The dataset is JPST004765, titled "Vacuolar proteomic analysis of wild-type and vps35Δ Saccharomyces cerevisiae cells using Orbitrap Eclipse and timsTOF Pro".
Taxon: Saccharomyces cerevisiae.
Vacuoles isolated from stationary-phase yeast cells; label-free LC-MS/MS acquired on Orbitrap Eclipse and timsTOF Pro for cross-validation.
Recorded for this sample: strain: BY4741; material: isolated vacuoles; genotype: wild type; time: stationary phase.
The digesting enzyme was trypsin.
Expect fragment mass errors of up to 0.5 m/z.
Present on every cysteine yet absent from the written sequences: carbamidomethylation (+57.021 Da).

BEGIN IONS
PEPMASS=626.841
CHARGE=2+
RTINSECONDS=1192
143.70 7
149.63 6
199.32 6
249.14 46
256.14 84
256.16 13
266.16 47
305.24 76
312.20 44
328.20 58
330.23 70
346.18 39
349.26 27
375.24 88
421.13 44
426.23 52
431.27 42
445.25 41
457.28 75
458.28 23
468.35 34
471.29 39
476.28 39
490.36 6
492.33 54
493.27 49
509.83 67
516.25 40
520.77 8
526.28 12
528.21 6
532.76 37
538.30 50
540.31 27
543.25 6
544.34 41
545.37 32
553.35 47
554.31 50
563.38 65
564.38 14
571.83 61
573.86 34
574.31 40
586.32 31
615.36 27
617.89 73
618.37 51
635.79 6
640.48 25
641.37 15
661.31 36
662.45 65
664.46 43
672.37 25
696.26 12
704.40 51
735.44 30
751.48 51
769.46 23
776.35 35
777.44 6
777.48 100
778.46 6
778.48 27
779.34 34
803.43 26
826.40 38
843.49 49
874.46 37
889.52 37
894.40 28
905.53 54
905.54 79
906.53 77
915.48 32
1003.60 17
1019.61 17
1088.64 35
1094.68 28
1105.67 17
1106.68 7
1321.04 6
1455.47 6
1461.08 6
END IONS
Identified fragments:
- 349.26: y3 +TTK
- 563.38: y5 +IT
- 662.45: y6 +V
- 777.48: y7 +D
- 905.54: y8 +Q
- 509.83: y9^2 +L
- 1105.67: y10 +S
- 553.35: y10^2
- 476.28: b4
- 803.43: b7 +DVI
- 330.23: b3-H2O
- 672.37: b6-H2O
- 1088.64: b10-H2O or y10-NH3
- 617.89: prec-H2O^2
- 564.38: y5 13C
- 778.46: y7 13C
Proposed sequence: FSLQDVITTTK, probability 99%
Molecular formula: C56H93N13O19
Calculated monoisotopic mass: 1251.6711 Da
Bond coverage: 8 of 10
Source protein: Ergosterol biosynthetic protein 28 (ERG28, P40030)
Location: 2-12
Precursor neutral mass: 1251.667 Da